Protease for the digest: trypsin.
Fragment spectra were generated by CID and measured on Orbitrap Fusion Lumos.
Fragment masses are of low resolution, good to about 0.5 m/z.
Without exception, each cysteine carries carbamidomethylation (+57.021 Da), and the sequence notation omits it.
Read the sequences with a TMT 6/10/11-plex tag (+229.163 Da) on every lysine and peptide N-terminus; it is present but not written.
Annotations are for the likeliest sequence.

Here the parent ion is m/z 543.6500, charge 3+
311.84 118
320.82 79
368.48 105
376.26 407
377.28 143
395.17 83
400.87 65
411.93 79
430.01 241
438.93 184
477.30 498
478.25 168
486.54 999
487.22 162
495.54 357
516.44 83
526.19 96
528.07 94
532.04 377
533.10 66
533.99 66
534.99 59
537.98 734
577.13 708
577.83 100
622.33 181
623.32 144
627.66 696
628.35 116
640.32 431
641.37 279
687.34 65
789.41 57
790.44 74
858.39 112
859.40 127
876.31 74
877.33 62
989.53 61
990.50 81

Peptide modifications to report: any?
Yes, the peptide bears oxidation on M2.

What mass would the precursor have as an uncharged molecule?
Using (m/z − 1.00728) × 3, the mass is 1627.928 Da.

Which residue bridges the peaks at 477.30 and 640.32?
Delta = 163.02; match: tyrosine (Y) (residue mass 163.06).

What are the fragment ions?
y1: 376.26
y2: 477.30
y3: 640.32
y3²⁺: 320.82
y8²⁺: 577.83
b5: 789.41
b5²⁺: 395.17
b6: 876.31
b6²⁺: 438.93
b7: 989.53
b7²⁺: 495.54
b9²⁺: 627.66
y3-H2O: 622.33
y5-H2O²⁺: 411.93
b6-H2O: 858.39
b6-H2O²⁺: 430.01
b7-H2O²⁺: 486.54
p-H2O³⁺: 537.98
y1 M+1: 377.28
y2 M+1: 478.25

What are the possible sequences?
1. VM(ox)EALSLYTK | 0.99

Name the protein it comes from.
Signal transducing adapter molecule 1 (STAM, Q92783), residues 364 to 373.

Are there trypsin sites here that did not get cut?
No, none.